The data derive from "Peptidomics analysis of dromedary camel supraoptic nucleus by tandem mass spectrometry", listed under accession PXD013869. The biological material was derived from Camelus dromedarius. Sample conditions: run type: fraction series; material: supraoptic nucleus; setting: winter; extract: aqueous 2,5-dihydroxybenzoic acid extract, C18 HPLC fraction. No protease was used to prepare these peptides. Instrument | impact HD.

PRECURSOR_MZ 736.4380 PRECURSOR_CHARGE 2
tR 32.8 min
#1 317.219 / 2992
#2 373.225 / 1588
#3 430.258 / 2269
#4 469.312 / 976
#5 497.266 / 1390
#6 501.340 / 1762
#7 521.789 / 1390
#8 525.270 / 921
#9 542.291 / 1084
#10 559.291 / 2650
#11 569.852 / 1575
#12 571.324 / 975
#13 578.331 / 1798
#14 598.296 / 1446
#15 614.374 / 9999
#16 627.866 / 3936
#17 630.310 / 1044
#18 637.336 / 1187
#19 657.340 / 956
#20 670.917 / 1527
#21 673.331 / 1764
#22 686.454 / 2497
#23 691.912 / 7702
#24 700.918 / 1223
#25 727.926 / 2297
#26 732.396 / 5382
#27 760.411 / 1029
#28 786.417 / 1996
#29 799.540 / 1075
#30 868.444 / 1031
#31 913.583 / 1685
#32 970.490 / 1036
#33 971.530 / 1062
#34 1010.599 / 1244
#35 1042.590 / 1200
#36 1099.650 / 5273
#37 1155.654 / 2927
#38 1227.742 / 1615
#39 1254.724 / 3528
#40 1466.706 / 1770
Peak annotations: 317.219 = y(3), 501.340 = y(5), 686.454 = y(7), 799.540 = y(8), 913.583 = y(9), 1099.650 = y(11), 1227.742 = y(12), 614.374 = y(12) 2+, 670.917 = y(13) 2+, 373.225 = b(3), 559.291 = b(5), 673.331 = b(6), 786.417 = b(7), 971.530 = b(9), 521.789 = b(10) 2+, 1155.654 = b(11), 578.331 = b(11) 2+, 1254.724 = b(12), 627.866 = b(12) 2+, 691.912 = b(13) 2+, 727.926 = precursor-NH3 2+
Suggested sequence: MLKGENLGKAIVKA, very strong
PTMs: none
Formula: C65H118N18O18S
Share of listed intensity explained: 69%
Backbone bonds with an ion: 11 of 13
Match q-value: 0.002
Order not shown by the fragments: G4-E5, G8-K9